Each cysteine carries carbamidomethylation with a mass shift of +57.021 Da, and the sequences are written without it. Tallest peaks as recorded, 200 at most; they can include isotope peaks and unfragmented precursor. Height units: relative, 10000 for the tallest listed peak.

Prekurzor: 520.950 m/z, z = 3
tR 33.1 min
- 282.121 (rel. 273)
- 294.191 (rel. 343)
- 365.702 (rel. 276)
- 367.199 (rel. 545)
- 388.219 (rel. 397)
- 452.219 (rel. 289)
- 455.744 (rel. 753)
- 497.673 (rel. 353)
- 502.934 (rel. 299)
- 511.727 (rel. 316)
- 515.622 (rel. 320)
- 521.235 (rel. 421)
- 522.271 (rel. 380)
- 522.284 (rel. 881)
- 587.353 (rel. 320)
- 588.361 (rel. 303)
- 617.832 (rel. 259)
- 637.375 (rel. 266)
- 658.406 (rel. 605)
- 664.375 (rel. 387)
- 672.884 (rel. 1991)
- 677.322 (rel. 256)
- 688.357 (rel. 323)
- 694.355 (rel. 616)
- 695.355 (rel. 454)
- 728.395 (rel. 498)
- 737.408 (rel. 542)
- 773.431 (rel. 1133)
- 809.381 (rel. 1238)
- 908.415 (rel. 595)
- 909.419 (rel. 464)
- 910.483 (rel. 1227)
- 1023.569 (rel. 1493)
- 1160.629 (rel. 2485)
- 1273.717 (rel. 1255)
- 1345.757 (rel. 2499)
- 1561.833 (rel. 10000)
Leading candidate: SEALHLHDAGNIKR
Certainty: very high, 99%
Alternatives: none close
Molecular formula: C66H109N23O21 | Share of listed intensity explained: 38%
Fragment assignments: 294.19 -> y5^2, 452.22 -> b8^2, 455.74 -> y8^2, 587.35 -> y5, 658.41 -> y6, 664.38 -> y12-17^2, 672.88 -> y12^2, 728.40 -> y13-18^2, 737.41 -> y13^2, 773.43 -> y7, 910.48 -> y8, 1023.57 -> y9, 1160.63 -> y10, 1273.72 -> y11

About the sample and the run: The digesting enzyme was trypsin. For these measurements the instrument was timsTOF HT.